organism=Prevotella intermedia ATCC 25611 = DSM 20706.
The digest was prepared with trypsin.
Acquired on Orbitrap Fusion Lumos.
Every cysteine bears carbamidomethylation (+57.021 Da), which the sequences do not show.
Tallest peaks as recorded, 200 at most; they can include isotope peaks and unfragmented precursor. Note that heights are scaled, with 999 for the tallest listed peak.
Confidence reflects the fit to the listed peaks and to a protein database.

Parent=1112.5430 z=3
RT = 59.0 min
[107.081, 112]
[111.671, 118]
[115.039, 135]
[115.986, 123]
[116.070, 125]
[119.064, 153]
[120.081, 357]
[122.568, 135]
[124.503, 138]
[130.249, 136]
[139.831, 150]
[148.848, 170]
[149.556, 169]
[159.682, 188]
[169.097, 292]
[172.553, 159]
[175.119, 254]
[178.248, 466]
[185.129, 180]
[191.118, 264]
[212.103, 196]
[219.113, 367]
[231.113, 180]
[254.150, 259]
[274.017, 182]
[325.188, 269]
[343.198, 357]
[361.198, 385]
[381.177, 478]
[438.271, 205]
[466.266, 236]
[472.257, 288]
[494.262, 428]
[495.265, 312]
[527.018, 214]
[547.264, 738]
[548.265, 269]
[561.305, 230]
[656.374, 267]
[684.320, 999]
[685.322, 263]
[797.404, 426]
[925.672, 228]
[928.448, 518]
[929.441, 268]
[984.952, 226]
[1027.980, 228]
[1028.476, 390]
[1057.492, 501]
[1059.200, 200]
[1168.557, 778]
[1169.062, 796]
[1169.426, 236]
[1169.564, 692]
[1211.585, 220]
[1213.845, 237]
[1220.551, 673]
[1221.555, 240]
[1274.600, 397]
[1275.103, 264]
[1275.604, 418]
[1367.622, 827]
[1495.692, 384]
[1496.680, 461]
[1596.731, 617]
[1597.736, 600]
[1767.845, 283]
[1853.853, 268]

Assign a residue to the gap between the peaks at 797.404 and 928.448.
The residue mass of methionine (M) is 131.040, which matches the gap of 131.044.

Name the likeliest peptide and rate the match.
FALGTLANPDPAISNSGLTQFYEMLHGEWR, probability 0.99

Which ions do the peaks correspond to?
* 684.320 = y5
* 1367.622 = y10
* 1169.062 = y20²⁺ iso1
* 1168.557 = y20²⁺
* 547.264 = y4
* 1169.564 = y20²⁺ iso2
* 1220.551 = y9
* 1596.731 = y12
* 1597.736 = y12 iso1
* 928.448 = y7
* 1057.492 = y8
* 381.177 = int PDPA
* 494.262 = int PDPAI
* 797.404 = y6
* 1275.604 = y22²⁺ iso2
* 1274.600 = y22²⁺
* 1028.476 = y17²⁺ iso1
* 361.198 = y2
* 1495.692 = y11
* 219.113 = b2
* 343.198 = int LTQ
* 120.081 = immonium F
* 169.097 = int PA
* 472.257 = b5-H2O
* 325.188 = int LTQ-H2O
* 548.265 = y4 iso1
* 1853.853 = y15
* 656.374 = b7-H2O
* 191.118 = a2
* 1275.103 = y22²⁺ iso1
* 685.322 = y5 iso1
* 175.119 = y1
* 1221.555 = y9 iso1
* 1027.980 = y17²⁺
* 212.103 = int NP
* 185.129 = int AL